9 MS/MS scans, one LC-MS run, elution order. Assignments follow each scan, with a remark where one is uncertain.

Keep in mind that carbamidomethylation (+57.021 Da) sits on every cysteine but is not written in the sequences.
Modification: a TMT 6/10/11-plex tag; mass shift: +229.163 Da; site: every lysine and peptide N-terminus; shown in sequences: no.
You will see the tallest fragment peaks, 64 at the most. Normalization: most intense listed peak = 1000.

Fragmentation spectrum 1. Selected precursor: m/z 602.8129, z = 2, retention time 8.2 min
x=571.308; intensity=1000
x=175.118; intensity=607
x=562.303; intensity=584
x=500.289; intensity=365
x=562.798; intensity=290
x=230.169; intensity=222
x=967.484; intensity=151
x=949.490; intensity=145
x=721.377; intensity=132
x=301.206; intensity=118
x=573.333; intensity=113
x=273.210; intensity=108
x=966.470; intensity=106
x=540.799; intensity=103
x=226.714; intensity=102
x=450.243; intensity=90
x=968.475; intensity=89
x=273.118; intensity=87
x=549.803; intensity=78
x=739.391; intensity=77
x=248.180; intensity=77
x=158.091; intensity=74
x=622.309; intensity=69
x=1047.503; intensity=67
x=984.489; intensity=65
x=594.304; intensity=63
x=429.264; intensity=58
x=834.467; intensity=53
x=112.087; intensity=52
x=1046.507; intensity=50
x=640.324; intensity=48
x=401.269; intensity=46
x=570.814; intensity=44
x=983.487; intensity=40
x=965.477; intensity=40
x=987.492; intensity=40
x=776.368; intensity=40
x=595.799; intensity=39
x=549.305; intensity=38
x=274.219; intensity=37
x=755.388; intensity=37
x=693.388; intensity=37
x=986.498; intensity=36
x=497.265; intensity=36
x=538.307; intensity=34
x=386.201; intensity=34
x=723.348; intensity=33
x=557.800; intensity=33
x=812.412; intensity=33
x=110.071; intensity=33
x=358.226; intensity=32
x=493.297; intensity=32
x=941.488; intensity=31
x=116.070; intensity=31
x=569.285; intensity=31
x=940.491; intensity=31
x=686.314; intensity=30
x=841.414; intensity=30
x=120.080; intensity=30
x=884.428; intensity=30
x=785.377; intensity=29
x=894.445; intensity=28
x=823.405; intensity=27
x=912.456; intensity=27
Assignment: AQPNDGFAR
Confidence in the match: 75%
Annotated peaks: 112.09 [imm. R-NH3], 120.08 [imm. F], 158.09 [y1-NH3], 175.12 [y1], 230.17 [whole tag], 273.21 [a1], 301.21 [b1], 401.27 [a2], 429.26 [b2], 450.24 [y4], 594.30 [parent-NH3^2+], 755.39 [b5], 776.37 [y7], 812.41 [b6]

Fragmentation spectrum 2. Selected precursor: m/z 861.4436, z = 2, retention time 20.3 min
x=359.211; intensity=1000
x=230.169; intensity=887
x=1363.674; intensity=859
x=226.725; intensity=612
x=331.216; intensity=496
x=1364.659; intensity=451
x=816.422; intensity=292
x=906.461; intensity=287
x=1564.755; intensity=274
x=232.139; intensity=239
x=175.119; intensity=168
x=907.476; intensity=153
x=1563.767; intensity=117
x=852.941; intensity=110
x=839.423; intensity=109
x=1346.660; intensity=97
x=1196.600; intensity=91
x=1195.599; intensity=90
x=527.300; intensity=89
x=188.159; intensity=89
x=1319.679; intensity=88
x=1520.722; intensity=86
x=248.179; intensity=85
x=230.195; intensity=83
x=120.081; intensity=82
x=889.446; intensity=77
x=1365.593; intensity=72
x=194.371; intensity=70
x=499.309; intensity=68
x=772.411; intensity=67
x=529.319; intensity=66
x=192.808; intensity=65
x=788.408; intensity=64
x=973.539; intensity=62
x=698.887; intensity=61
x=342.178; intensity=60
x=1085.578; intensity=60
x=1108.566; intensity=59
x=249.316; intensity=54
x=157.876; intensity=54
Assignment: EPASTTPSLTFEGR
Confidence in the match: 90%
Annotated peaks: 120.08 [imm. F], 175.12 [y1], 230.17 [whole tag], 232.14 [y2], 331.22 [a1], 359.21 [b1], 499.31 [a3], 527.30 [b3], 816.42 [b6], 852.94 [parent-NH3^2+], 889.45 [y8-NH3], 906.46 [y8], 907.48 [y8 M+1], 1108.57 [y10], 1195.60 [y11], 1196.60 [y11 M+1], 1346.66 [y13-NH3], 1363.67 [y13], 1364.66 [y13 M+1]

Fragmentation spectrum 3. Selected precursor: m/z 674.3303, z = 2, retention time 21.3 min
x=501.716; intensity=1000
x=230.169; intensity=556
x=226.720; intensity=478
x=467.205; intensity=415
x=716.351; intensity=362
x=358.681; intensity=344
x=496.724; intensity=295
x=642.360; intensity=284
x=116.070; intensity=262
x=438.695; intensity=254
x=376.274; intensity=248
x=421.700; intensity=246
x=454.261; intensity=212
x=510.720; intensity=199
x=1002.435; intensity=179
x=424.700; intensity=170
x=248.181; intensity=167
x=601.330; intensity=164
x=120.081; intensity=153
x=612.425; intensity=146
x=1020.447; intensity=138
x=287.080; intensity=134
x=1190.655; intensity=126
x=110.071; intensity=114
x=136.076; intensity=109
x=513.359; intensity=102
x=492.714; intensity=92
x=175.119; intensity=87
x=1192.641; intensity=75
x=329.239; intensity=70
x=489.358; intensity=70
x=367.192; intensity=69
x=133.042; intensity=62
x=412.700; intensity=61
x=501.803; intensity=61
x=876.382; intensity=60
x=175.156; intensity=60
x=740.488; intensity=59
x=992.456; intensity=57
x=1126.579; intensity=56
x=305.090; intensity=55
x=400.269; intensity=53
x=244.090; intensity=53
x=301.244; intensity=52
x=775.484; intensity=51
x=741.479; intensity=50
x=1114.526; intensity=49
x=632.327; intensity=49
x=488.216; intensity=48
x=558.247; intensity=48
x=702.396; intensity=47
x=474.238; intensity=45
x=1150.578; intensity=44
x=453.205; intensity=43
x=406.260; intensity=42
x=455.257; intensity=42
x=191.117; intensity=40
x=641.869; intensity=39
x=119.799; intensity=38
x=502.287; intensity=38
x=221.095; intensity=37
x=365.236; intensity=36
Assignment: SHFDCGSLVP
Confidence in the match: 90%
Annotated peaks: 110.07 [imm. H], 116.07 [y1], 120.08 [imm. F], 133.04 [imm. C(cam)], 230.17 [whole tag], 287.08 [CGS-H2O internal], 305.09 [CGS internal], 438.70 [b5^2+], 454.26 [b2], 455.26 [b2 M+1], 467.21 [b6^2+], 501.72 [b7-H2O^2+], 510.72 [b7^2+], 558.25 [b8-H2O^2+], 601.33 [b3], 716.35 [b4], 876.38 [b5], 992.46 [a7], 1002.44 [b7-H2O], 1020.45 [b7]

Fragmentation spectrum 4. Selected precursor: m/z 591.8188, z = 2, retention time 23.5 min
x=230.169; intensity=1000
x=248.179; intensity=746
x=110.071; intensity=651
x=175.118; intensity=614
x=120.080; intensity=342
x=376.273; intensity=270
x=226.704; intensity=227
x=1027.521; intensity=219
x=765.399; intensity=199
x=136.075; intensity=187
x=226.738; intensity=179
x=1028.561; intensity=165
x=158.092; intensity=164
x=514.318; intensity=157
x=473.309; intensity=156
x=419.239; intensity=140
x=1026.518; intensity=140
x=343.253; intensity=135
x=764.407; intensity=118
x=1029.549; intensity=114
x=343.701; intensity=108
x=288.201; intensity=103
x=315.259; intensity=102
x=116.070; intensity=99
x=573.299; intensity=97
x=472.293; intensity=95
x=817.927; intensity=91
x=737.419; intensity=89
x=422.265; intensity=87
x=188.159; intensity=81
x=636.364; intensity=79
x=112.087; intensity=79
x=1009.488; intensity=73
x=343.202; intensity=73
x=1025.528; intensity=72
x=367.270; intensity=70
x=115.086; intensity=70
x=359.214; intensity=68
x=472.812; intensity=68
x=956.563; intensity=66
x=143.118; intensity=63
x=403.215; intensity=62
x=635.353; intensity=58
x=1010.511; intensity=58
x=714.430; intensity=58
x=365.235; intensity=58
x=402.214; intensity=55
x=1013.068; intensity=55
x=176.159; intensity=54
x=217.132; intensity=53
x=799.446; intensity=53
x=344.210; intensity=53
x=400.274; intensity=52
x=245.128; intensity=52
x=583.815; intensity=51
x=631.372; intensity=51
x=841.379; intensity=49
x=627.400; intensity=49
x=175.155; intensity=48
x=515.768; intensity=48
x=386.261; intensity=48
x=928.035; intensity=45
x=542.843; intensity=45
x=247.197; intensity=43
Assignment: IEYEPFR
Confidence in the match: 75%
Annotated peaks: 112.09 [imm. R-NH3], 120.08 [imm. F], 136.08 [imm. Y], 158.09 [y1-NH3], 175.12 [y1], 230.17 [whole tag], 315.26 [a1], 343.25 [b1], 402.21 [y3-NH3], 419.24 [y3], 472.29 [b2], 635.35 [b3], 764.41 [b4]

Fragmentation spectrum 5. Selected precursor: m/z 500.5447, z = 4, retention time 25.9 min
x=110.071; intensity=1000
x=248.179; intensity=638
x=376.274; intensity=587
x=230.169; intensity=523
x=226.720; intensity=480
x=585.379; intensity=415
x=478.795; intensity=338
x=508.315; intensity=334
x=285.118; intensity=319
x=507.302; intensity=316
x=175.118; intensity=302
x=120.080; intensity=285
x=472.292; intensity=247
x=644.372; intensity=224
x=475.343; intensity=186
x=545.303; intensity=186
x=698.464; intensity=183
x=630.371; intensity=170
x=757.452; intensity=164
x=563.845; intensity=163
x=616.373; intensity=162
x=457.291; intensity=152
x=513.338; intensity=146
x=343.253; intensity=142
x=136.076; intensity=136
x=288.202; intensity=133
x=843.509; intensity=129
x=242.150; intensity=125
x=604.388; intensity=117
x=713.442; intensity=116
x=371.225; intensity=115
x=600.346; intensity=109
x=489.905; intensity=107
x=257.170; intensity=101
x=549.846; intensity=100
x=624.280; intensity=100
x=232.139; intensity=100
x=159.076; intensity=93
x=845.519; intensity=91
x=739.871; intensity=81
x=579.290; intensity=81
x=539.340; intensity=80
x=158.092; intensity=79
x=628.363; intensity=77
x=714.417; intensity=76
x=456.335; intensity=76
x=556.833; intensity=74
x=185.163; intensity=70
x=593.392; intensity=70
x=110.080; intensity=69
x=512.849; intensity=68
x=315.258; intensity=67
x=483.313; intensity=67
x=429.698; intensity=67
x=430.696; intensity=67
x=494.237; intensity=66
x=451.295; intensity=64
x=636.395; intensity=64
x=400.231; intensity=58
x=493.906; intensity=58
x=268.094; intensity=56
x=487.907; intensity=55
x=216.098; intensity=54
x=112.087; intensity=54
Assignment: not identified

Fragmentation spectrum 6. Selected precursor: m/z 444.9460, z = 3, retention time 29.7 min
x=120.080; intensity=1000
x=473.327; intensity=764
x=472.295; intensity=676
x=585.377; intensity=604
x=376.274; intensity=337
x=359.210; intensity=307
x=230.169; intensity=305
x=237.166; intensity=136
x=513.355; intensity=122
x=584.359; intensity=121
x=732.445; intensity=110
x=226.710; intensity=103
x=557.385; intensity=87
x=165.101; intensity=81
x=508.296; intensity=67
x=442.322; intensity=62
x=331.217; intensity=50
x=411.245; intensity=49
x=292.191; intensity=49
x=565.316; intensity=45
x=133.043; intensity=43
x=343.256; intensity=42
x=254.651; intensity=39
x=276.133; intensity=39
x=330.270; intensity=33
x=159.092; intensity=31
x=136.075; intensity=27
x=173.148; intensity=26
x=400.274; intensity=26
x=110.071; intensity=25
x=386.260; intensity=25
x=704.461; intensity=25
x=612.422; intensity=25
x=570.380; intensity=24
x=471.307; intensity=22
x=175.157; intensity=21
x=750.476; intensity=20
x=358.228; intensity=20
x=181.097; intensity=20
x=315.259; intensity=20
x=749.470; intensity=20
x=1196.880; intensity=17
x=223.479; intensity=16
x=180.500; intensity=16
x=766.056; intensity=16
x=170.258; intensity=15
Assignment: ELIFQPK
Confidence in the match: 90%
Annotated peaks: 120.08 [imm. F], 230.17 [whole tag], 237.17 [y2^2+], 276.13 [FQ internal], 331.22 [a1], 359.21 [b1], 376.27 [y1], 472.30 [b2], 473.33 [y2], 557.39 [a3], 584.36 [y3-NH3], 585.38 [b3], 732.45 [b4]

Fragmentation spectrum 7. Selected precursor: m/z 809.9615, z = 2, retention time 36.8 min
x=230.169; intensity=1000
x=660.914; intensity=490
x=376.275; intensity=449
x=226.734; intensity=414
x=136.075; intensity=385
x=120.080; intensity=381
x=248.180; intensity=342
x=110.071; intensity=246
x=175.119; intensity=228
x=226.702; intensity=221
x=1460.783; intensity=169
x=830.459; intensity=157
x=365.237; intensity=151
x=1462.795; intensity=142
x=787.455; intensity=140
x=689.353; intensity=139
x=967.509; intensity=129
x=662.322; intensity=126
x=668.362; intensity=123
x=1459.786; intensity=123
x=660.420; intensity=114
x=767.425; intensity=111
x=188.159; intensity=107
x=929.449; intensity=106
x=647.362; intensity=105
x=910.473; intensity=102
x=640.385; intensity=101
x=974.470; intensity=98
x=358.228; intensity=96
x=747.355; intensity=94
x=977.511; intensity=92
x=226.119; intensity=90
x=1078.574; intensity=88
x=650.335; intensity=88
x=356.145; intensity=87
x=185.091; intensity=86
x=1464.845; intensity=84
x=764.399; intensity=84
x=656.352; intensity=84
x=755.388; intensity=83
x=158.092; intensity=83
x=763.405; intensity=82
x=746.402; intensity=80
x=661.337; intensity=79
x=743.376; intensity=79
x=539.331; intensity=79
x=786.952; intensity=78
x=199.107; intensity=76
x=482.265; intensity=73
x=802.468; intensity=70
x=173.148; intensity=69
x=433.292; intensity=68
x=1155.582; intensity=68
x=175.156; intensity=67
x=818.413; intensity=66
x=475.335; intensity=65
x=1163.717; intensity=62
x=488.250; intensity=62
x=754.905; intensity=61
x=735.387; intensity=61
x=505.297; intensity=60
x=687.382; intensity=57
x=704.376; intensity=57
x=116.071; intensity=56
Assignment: GAFYVAEYIK
Confidence in the match: 90%
Annotated peaks: 120.08 [imm. F], 136.08 [imm. Y], 230.17 [whole tag], 358.23 [b2], 376.28 [y1], 505.30 [b3], 668.36 [b4], 767.43 [b5], 967.51 [b7]

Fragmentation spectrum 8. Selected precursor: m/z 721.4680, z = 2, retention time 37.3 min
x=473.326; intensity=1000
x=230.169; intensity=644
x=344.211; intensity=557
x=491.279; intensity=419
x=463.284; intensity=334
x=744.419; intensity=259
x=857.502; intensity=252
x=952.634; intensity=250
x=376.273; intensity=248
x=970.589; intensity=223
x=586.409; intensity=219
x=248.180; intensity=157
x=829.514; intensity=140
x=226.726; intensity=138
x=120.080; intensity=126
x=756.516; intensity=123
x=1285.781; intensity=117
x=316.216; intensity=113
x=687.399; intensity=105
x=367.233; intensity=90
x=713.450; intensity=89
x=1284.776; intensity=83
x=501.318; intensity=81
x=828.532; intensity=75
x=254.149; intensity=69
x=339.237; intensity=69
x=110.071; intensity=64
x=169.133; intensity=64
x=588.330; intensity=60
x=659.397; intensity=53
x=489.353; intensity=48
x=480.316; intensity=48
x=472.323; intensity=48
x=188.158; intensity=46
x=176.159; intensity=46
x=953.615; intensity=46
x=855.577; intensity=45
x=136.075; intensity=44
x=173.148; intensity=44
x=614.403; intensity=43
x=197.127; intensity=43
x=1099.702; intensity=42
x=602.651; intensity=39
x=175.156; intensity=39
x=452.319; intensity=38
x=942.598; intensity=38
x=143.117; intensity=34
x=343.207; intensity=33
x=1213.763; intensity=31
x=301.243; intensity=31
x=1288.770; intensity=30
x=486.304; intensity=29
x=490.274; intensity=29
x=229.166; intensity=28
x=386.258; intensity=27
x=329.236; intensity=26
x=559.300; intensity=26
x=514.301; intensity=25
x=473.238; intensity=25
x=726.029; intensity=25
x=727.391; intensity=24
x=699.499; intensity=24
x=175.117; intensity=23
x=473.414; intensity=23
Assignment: no reliable match

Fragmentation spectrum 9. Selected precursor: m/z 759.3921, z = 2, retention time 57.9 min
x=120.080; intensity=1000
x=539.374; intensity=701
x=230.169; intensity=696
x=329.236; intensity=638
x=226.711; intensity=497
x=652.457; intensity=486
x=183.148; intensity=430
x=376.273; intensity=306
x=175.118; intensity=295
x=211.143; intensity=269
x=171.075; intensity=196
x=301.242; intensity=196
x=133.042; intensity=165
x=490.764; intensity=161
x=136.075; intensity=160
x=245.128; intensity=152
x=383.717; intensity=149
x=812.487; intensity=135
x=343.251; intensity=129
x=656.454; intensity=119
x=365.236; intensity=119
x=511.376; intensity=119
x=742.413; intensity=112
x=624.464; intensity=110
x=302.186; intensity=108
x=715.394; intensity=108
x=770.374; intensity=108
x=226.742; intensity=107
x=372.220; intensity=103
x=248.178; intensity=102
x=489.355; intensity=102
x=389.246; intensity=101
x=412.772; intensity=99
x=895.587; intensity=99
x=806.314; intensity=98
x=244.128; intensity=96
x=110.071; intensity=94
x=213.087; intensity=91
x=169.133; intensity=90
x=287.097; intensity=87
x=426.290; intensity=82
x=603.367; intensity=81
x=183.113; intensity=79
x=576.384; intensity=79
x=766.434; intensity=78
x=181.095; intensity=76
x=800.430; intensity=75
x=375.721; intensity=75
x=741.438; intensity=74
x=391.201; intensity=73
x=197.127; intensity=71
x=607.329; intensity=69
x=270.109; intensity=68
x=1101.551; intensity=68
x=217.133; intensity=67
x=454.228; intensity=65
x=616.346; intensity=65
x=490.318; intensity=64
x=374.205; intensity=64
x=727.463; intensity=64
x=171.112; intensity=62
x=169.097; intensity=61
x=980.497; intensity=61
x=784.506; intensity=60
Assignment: not identified

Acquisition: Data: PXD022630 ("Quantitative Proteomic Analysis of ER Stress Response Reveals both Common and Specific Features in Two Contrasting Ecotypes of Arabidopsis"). Taxon: Arabidopsis thaliana. Conditions of this sample: material: whole seedlings. Enzyme used for proteolysis: trypsin. MS/MS on Q Exactive, fragmentation by HCD.